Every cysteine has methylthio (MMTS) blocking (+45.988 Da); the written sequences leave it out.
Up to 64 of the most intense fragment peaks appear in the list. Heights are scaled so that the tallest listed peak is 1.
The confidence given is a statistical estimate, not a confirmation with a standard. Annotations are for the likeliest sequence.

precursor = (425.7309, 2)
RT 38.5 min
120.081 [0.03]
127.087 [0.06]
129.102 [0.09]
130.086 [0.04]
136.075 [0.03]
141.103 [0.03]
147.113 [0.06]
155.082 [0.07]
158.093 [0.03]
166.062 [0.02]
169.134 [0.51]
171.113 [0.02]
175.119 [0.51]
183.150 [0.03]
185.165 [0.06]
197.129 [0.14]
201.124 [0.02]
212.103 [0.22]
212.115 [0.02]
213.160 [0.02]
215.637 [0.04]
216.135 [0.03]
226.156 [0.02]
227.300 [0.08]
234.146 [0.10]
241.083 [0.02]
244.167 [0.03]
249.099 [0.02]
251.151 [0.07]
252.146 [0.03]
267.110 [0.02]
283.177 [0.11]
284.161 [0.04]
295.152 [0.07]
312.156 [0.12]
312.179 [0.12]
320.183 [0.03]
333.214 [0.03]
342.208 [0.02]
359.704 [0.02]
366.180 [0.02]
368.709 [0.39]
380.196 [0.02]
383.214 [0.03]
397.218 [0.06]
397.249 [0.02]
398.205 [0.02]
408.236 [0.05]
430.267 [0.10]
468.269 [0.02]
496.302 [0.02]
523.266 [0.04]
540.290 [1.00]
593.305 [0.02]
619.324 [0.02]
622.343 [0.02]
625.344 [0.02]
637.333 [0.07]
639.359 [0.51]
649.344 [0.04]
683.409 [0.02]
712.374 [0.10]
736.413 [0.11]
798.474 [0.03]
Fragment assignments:
| m/z | ion |
|---|---|
| 175.119 | y1 |
| 312.179 | y2 |
| 540.290 | y4 |
| 639.359 | y5 |
| 320.183 | y5²⁺ |
| 736.413 | y6 |
| 368.709 | y6²⁺ |
| 397.218 | y7²⁺ |
| 212.103 | b3 |
| 158.093 | y1-NH3 |
| 295.152 | y2-NH3 |
| 408.236 | y3-NH3 |
| 523.266 | y4-NH3 |
| 359.704 | y6-H2O²⁺ |
| 127.087 | int GP-CO |
| 155.082 | int GP |
| 169.134 | int PV-CO |
| 197.129 | int PV |
| 251.151 | int IH |
| 312.156 | int PVD |
| 366.180 | int DIH |
Putative peptide: GGPVDIHR [0.99]
Mods: none; Formula: C36H59N13O11; Cleavages seen: 6 of 7; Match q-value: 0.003; Precursor neutral mass: 849.447 Da; Cleavage: one end was not made by the enzyme; Residues whose order the peaks leave open: D5-I6

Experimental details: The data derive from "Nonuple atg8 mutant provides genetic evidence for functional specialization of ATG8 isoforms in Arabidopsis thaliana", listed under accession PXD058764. The specimen is from Arabidopsis thaliana. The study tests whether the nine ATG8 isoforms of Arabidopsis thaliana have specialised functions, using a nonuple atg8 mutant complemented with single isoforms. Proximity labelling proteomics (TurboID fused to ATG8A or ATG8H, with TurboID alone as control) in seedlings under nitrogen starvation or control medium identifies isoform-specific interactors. Digest: trypsin. The fragmentation method was HCD, and the measurements were made on Orbitrap Exploris 480.